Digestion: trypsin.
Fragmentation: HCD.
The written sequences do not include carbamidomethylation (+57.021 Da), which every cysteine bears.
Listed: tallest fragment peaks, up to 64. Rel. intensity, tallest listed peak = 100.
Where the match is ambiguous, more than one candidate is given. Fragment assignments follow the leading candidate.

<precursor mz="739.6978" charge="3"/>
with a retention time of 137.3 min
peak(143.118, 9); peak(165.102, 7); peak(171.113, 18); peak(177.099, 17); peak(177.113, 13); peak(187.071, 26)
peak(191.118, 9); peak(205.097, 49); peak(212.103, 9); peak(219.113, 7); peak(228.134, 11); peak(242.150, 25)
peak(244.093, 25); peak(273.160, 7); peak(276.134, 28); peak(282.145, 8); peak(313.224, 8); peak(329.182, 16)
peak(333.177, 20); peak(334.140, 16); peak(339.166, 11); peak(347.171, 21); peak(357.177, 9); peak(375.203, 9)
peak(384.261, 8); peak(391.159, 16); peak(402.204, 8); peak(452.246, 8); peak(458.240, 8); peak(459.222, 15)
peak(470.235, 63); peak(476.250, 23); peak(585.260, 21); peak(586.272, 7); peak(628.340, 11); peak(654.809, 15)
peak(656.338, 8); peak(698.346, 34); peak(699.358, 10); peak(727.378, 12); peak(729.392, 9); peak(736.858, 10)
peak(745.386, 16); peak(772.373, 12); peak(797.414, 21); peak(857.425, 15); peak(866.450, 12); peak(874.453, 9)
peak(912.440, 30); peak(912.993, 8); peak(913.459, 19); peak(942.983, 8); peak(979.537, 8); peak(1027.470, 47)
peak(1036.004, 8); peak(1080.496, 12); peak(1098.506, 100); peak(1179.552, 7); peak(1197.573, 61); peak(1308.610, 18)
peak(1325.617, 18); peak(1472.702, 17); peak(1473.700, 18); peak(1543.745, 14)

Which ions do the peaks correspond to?
- y10, 1098.506
- y4, 470.235
- y11, 1197.573
- b2, 205.097
- y9, 1027.470
- y6, 698.346
- y8, 912.440
- int. FQ, 276.134
- int. GE, 187.071
- int. GLA, 242.150
- int. GEG, 244.093
- y5, 585.260
- y7, 797.414
- int. AFQ, 347.171
- y3, 333.177
- y12-NH3, 1308.610
- y13 M+1, 1473.700
- int. GL, 171.113
- a2, 177.099
- y13, 1472.702
- b8, 745.386
- b3, 334.140
- b4, 391.159
- y12-NH3++, 654.809
- y16++, 857.425
- y14, 1543.745
- y10-H2O, 1080.496
- b8-H2O, 727.378
- y14++, 772.373
- int. QV, 228.134
- y13++, 736.858
- b9-H2O, 874.453
- int. GEGL, 357.177
- int. GL-CO, 143.118
- int. FQV, 375.203
- int. AF-CO, 191.118
- b7-H2O, 656.338
- int. AF, 219.113
- y11-H2O, 1179.552

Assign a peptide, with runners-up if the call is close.
FGEGLGLAFQVADDVLDHGEK
Est. probability: 99%

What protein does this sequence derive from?
Geranyl transferase (AZI87_07835, A0A162GWY4, Bdellovibrio bacteriovorus), residues 216 to 236; number of other genes with the same peptide: 2.

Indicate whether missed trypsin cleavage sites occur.
The peptide contains none.

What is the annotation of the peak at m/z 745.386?
Assignment for m/z 745.386: b8, i.e. the first 8 residues (FGEGLGLA), charge 1+.